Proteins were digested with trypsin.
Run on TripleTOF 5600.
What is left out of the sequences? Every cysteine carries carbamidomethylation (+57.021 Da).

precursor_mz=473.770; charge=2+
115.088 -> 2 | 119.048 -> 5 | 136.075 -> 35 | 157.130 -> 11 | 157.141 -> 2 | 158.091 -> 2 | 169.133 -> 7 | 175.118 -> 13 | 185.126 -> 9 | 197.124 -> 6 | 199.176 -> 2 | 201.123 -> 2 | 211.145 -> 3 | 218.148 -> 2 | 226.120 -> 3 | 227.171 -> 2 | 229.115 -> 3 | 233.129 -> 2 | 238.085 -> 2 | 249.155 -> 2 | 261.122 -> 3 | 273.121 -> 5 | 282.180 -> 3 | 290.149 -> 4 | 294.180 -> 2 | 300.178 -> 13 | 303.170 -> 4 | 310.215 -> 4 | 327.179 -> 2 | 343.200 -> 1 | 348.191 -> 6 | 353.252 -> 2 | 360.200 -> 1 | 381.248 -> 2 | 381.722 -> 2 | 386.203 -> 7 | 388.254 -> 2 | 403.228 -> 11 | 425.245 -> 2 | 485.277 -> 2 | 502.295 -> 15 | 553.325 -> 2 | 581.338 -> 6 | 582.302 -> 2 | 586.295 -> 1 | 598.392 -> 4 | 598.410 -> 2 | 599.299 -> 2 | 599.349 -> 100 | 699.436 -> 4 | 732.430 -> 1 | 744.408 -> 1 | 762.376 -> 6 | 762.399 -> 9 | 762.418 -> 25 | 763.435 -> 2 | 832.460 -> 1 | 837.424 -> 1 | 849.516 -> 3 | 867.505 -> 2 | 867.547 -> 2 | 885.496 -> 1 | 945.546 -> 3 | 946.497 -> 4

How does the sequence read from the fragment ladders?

Precursor m/z 473.770 at 2+ works out to 945.525 Da neutral mass.

Here is the y series, read from the C-terminus and starting from water plus a proton (19.018):
y1 175.118: +156.100 = R
y2 290.149: +115.031 = D
y3 403.228: +113.079 = L/I
y4 502.295: +99.067 = V
y5 599.349: +97.054 = P
y6 762.418: +163.069 = Y
From the final y ion to the full peptide (MH+): 184.11 = a gap that may be A + L/I (this step gives no order)

In the b series, reading runs from the N-terminus and begins at a proton (1.007):
b2 185.126: +184.119 = a gap that may be A + L/I (this step gives no order)
b3 348.191: +163.065 = Y

Together the steps give [184.119]YPVLDR, with each open stretch written as its mass. Any L could be I.

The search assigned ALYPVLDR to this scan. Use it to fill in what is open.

184.119 Da is AL, whose residues add up to 184.121.
Its calculated mass is 945.528 Da, and the precursor gives 945.525.

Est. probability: 99%
Identified fragments: immonium Y = 136.075, a2 = 157.130, y1-NH3 = 158.091, PV-CO internal = 169.133, y1 = 175.118, b2 = 185.126, PV internal = 197.124, LD-CO internal = 201.123, LD internal = 229.115, YP-CO internal = 233.129, YP internal = 261.122, y2-NH3 = 273.121, y2 = 290.149, y5^2 = 300.178, PVL internal = 310.215, b3 = 348.191, y3-NH3 = 386.203, y3 = 403.228, y4 = 502.295, y5-H2O = 581.338, y5 = 599.349, y6-H2O = 744.408, y6 = 762.418